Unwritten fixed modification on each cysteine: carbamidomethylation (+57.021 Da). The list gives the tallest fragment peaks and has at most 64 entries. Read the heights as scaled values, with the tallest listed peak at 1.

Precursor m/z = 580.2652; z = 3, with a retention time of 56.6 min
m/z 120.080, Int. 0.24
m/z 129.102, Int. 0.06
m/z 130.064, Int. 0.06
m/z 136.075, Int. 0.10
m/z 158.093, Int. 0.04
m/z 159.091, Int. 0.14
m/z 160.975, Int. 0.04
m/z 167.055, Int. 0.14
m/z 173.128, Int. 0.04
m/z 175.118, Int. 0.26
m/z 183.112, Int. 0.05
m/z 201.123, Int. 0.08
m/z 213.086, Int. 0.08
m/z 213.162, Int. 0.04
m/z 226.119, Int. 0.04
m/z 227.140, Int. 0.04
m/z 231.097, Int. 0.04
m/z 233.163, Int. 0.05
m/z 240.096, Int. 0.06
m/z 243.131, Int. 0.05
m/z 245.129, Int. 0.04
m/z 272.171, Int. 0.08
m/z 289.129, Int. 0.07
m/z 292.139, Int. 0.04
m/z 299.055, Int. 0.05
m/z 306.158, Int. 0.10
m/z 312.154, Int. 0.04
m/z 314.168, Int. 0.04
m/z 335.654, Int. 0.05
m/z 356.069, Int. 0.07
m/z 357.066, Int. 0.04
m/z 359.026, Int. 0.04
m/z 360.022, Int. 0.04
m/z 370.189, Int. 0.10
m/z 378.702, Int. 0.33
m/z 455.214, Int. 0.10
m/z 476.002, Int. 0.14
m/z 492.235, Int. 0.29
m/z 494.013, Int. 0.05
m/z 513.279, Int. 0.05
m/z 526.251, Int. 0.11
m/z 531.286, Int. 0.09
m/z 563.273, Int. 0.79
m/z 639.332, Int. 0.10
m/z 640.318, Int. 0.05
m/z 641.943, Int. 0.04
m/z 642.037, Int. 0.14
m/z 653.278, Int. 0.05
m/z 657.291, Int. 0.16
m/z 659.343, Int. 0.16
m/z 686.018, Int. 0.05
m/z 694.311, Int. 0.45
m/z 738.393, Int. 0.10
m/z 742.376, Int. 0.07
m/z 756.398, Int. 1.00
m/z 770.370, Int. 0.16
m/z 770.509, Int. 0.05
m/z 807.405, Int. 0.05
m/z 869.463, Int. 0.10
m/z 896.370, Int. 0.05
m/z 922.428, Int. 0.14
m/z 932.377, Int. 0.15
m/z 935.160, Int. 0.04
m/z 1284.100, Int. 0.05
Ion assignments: 175.118 y1; 306.158 y2; 492.235 y3; 563.273 y4; 694.311 y5; 807.405 y6; 922.428 y7; 201.123 b2; 932.377 b8; 158.093 y1-NH3; 289.129 y2-NH3; 183.112 b2-H2O; 312.154 b3-H2O; 173.128 a2; 159.091 imm(W)
Peptide matches:
1. LSEQETEDLMAWMR, 99%
Mass error: +2.0 ppm | Matched intensity: 36% | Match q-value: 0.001 | Precursor neutral mass: 1737.774 Da | Order taken from the database: L1-S2, E3-E7

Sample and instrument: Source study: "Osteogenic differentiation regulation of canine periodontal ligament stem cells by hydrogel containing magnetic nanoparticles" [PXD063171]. The sample originates from Canis lupus lupus. Conditions of this sample: material: periodontal ligament stem cells. The proteins were cleaved with trypsin. These spectra were measured on Q Exactive.